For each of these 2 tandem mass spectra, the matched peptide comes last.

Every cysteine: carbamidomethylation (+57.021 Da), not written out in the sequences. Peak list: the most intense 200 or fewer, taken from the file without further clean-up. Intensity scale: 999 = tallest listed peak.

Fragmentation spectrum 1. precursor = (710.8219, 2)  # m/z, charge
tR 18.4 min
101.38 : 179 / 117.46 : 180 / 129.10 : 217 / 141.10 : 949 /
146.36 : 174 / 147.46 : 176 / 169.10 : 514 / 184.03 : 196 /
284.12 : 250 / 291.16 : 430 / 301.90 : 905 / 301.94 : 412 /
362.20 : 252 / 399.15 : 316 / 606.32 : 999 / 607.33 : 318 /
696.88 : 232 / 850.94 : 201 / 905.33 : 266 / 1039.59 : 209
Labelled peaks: y6 at 606.32; a2 at 141.10; b2 at 169.10; y3 at 291.16; y6 isotope at 607.33; b4 at 399.15; y4 at 362.20; b3 at 284.12; y1-H2O at 129.10
Likeliest peptide: (+26)-AADDTWEPFASGK - 85%
Matched intensity: 58%
Bond coverage: 6 of 12

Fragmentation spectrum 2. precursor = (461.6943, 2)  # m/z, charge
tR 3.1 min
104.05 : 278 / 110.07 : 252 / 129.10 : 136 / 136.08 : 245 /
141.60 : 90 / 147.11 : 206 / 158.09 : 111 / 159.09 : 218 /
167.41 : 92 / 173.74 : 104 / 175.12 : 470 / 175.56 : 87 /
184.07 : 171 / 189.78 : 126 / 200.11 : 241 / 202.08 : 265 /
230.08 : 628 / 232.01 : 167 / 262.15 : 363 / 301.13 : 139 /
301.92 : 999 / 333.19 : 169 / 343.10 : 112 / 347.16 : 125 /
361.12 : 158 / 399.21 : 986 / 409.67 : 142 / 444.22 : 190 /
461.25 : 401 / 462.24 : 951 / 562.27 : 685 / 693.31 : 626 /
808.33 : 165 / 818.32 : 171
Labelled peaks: y3 at 399.21; y4 at 562.27; b2 at 230.08; y5 at 693.31; y1 at 175.12; y2 at 262.15; imm M at 104.05; a2 at 202.08; imm H at 110.07; imm Y at 136.08; y6 at 808.33; b3 at 361.12; YH internal at 301.13; y5 2+ at 347.16; b3-H2O at 343.10; y1-NH3 at 158.09
Likeliest peptide: NDMYHSR - 99%
Matched intensity: 55%
Bond coverage: 6 of 6

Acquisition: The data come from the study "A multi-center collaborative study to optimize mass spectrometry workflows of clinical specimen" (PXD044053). Source species: Homo sapiens. The digestion used trypsin. Fragmentation | HCD.